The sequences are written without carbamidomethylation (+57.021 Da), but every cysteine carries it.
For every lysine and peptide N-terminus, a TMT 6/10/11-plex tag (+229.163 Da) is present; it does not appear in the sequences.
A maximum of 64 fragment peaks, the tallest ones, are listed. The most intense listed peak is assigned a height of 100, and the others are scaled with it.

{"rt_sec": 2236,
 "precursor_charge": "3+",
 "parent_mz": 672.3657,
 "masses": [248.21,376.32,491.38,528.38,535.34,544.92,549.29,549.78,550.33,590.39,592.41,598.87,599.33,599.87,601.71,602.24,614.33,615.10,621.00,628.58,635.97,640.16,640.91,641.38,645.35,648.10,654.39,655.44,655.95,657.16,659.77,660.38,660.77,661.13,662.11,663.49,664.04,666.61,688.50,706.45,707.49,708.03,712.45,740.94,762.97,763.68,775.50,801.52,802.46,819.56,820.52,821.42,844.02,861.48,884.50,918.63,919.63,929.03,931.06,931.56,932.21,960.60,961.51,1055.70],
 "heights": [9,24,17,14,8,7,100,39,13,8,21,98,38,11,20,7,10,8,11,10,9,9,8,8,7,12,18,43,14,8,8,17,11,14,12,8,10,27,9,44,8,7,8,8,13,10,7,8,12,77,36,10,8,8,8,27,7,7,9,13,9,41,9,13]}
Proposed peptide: TSSQNNVHVLNTN(deam)K (0.99)
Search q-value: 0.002 | Protein match: Contactin-3 (Cntn3, Q07409) | Species: Mus musculus | Observed mass: 2014.075 Da | Order taken from the database: T1-N6
What each peak is: 376.32: y1+ +K; 491.38: y2+ +N(deam); 592.41: y3+ +T; 706.45: y4+ +N; 819.56: y5+ +L; 918.63: y6+ +V; 1055.70: y7+ +H; 528.38: y7++; 861.48: b6+; 960.60: b7+ +V; 549.29: b8++ +H; 598.87: b9++ +V; 655.44: b10++ +L; 712.45: b11++ +N; 762.97: b12++ +T; 801.52: y5-H2O+; 666.61: parent-H2O+++; 707.49: y4+ isotope; 919.63: y6+ isotope; 961.51: b7+ isotope

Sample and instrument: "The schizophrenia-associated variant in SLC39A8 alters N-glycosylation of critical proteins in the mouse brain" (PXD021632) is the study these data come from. The sample was obtained from Mus musculus. Conditions of this sample: material: cerebral cortex; time: adult; extract: N-glycopeptides (HILIC and multi-lectin enrichment, PNGase F deglycosylated); fraction: 13. Digestion: trypsin. Acquisition details: instrument Orbitrap Fusion Lumos, fragmentation CID. MS2 resolution: low (0.5 m/z tolerance).